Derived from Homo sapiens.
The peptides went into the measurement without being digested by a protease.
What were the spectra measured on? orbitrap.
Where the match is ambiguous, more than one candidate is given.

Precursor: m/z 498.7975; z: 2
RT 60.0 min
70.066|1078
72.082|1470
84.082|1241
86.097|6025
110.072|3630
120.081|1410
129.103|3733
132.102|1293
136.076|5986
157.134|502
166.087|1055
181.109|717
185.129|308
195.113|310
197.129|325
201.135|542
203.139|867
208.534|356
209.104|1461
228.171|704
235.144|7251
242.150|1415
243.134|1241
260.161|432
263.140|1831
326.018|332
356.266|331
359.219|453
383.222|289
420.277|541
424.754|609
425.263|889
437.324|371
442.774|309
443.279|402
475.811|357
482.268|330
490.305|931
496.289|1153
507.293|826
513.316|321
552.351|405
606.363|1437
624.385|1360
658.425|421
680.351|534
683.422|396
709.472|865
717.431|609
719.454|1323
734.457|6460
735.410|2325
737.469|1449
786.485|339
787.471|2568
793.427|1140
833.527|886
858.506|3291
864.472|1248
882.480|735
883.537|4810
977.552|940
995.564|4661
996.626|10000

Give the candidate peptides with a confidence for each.
YVKVKVNF
Certainty: almost certain

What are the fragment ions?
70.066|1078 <?>
72.082|1470 <V immonium>
84.082|1241 <K-17 immonium>
86.097|6025 <?>
110.072|3630 <?>
120.081|1410 <F immonium>
129.103|3733 <?>
132.102|1293 <?>
136.076|5986 <Y immonium>
157.134|502 <?>
166.087|1055 <y1>
181.109|717 <?>
185.129|308 <?>
195.113|310 <?>
197.129|325 <?>
201.135|542 <?>
203.139|867 <?>
208.534|356 <?>
209.104|1461 <?>
228.171|704 <?>
235.144|7251 <a2>
242.150|1415 <?>
243.134|1241 <?>
260.161|432 <?>
263.140|1831 <b2>
326.018|332 <?>
356.266|331 <int(KVK)>
359.219|453 <y6-17^2>
383.222|289 <?>
420.277|541 <?>
424.754|609 <?>
425.263|889 <?>
437.324|371 <?>
442.774|309 <?>
443.279|402 <?>
475.811|357 <?>
482.268|330 <?>
490.305|931 <b4>
496.289|1153 <?>
507.293|826 <y4>
513.316|321 <?>
552.351|405 <?>
606.363|1437 <y5>
624.385|1360 <?>
658.425|421 <?>
680.351|534 <?>
683.422|396 <?>
709.472|865 <?>
717.431|609 <y6-17>
719.454|1323 <?>
734.457|6460 <y6>
735.410|2325 <?>
737.469|1449 <?>
786.485|339 <?>
787.471|2568 <?>
793.427|1140 <?>
833.527|886 <y7>
858.506|3291 <?>
864.472|1248 <?>
882.480|735 <?>
883.537|4810 <?>
977.552|940 <?>
995.564|4661 <?>
996.626|10000 <?>
Another precursor seems to contribute: HASDRIIAL, charge 2, m/z 498.29; its peaks: 132.102: y1; 203.139: y2; 209.104: b2; 680.351: b6; 787.471: y7; 858.506: y8; 864.472: b8